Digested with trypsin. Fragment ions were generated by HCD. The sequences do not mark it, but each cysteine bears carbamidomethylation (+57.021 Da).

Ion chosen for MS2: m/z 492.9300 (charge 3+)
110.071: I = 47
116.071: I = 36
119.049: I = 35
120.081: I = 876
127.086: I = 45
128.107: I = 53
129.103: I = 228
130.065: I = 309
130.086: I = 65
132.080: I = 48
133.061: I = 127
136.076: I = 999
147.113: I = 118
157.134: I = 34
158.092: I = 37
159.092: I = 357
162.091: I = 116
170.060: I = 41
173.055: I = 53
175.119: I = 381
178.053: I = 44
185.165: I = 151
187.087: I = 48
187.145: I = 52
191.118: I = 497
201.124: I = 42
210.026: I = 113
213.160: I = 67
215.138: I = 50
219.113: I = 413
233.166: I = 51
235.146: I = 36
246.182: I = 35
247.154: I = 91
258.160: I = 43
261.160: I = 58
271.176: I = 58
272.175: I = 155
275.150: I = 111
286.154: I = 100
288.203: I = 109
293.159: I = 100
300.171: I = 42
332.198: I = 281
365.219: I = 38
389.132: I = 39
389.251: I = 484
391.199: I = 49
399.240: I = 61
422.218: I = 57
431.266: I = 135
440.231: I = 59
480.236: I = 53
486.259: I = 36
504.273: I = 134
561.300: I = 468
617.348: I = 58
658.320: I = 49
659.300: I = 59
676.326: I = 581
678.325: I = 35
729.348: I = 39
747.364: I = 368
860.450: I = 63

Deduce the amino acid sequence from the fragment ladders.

The neutral mass is 1475.768 Da for the 3+ precursor at m/z 492.9300.

Beginning at water plus a proton (19.018), read the y ions from the C-terminus:
y1 175.119: +156.101 = R
y2 288.203: +113.084 = L/I
y3 389.251: +101.048 = T
y4 504.273: +115.022 = D
y5 561.300: +57.027 = G
y6 676.326: +115.026 = maybe D
y7 747.364: +71.038 = A
y8 860.450: +113.086 = L/I
Intact peptide (MH+) less the final y ion: 616.33 = a gap of unknown composition

The b ions, taken from the N-terminus, build up from a proton (1.007):
b2 219.113: +218.106 = maybe A + F; order not shown
b3 332.198: +113.085 = L/I
b4 431.266: +99.068 = V
b5 617.348: +186.082 = W

Reading, N- to C-terminus: [218.106]LVWLA[115.026]GDTLR (unresolved stretches are given as masses). Each L may be isoleucine.

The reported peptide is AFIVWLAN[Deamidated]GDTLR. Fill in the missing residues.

218.106 = AF (calculated 218.106)
115.026 = N[Deamidated] (calculated 115.027)
The whole peptide comes to 1475.777 Da, against 1475.768 measured.

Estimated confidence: 90%
Fragment matches: 120.081 (Imm-F), 158.092 (y1-NH3), 159.092 (Imm-W), 173.055 (int(N[Deamidated]G)), 175.119 (y1), 185.165 (int(IV-CO)), 187.145 (int(TL-CO)), 191.118 (a2), 213.160 (int(IV)), 215.138 (int(TL)), 219.113 (b2), 233.166 (int(FI-CO)), 258.160 (int(VW-CO)), 261.160 (int(FI)), 271.176 (y2-NH3), 272.175 (int(WL-CO)), 286.154 (int(VW)), 288.203 (y2), 300.171 (int(WL)), 332.198 (b3), 389.132 (int(N[Deamidated]GDT)), 389.251 (y3), 399.240 (int(IVW)), 422.218 (y8-NH3 2+), 431.266 (b4), 504.273 (y4), 561.300 (y5), 617.348 (b5), 658.320 (y6-H2O), 659.300 (y6-NH3), 676.326 (y6), 729.348 (y7-H2O), 747.364 (y7), 860.450 (y8)